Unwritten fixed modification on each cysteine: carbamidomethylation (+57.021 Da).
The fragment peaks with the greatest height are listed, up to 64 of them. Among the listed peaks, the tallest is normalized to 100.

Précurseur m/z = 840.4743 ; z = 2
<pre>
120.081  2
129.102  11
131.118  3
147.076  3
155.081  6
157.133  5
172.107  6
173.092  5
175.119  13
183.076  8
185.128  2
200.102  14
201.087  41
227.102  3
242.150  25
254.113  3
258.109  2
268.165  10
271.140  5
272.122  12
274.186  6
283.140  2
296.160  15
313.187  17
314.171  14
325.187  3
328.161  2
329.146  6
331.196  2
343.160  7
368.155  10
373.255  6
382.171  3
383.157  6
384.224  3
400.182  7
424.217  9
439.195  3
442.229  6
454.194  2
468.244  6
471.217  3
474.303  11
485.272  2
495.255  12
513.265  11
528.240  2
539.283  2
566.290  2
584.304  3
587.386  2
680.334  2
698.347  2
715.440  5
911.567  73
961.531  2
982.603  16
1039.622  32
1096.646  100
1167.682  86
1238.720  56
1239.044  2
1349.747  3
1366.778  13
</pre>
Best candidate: EAIQAAGGAPVQLTVVR
Match confidence: 99%
Mods: none
Calculated mass: 1678.9366 Da
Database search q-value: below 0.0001
Observed mass: 1678.934 Da
Residues the ladder does not order: E1-A2, P10-V11
Assignments: 1096.646 (y11); 1167.682 (y12); 911.567 (y8); 1238.720 (y13); 201.087 (b2); 1039.622 (y10); 242.150 (int. IQ); 313.187 (int. AIQ); 982.603 (y9); 296.160 (b3-18); 200.102 (int. QA); 314.171 (b3); 175.119 (y1); 1366.778 (y14); 495.255 (b5-18); 513.265 (b5); 474.303 (y4); 268.165 (int. APV); 424.217 (b4-18); 183.076 (b2-18); 274.186 (y2); 373.255 (y3); 442.229 (b4); 172.107 (int. QA-28); 173.092 (a2); 271.140 (int. QAA); 157.133 (int. AI-28); 715.440 (y6); 325.187 (int. PVQ); 384.224 (int. AIQA); 1349.747 (y14-17); 584.304 (b6); 587.386 (y5); 485.272 (a5); 698.347 (b8); 328.161 (int. QAAG); 185.128 (int. AI); 680.334 (b8-18); 566.290 (b6-18); 283.140 (int. GGAP)

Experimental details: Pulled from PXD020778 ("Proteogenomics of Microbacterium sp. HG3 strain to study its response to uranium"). The sample was obtained from Microbacterium sp. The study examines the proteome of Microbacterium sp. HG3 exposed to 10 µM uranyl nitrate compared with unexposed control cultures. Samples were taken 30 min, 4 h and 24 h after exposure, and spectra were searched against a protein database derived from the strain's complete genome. Sample conditions: strain: HG3. Enzyme used for proteolysis: trypsin. The data come from Q Exactive HF.